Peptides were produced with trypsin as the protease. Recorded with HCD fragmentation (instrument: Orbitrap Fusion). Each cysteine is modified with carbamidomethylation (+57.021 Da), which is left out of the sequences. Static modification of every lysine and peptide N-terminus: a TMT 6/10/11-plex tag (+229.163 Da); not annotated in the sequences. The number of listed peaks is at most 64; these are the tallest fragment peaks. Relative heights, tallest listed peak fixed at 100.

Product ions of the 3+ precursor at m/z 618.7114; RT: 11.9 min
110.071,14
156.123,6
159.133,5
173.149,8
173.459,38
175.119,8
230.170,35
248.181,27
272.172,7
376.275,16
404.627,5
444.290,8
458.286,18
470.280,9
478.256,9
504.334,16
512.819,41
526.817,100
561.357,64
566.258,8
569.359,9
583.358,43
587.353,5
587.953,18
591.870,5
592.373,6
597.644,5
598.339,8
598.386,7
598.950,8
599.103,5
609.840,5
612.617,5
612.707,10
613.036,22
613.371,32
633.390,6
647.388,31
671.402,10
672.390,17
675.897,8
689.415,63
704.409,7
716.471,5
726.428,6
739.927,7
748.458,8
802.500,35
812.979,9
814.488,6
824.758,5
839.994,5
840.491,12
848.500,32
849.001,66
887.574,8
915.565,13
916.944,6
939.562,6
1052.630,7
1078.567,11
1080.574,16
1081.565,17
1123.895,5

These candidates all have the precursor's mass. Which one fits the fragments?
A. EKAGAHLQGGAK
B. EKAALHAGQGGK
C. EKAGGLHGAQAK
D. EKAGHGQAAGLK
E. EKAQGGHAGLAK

A, i.e. EKAGAHLQGGAK.

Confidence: 99%
Fragment ions: y1 +K = 376.275, y3 +GA = 504.334, y4 +G = 561.357, y5 +Q = 689.415, y6 +L = 802.500, y7 +H = 939.562, y7++ = 470.280, y11++ = 748.458, b2 +EK = 716.471, b5 +AGA = 915.565, b5++ = 458.286, b6 +H = 1052.630, b6++ = 526.817, b7++ +L = 583.358, b8++ +Q = 647.388, b9++ +G = 675.897, b10++ +G = 704.409, b11++ +A = 739.927, y5-NH3 = 672.390, a5 = 887.574, precursor-H2O+++ = 612.707, precursor-NH3+++ = 613.036, imm(H) = 110.071, cleaved tag = 230.170, precursor-NH3+++ 13C = 613.371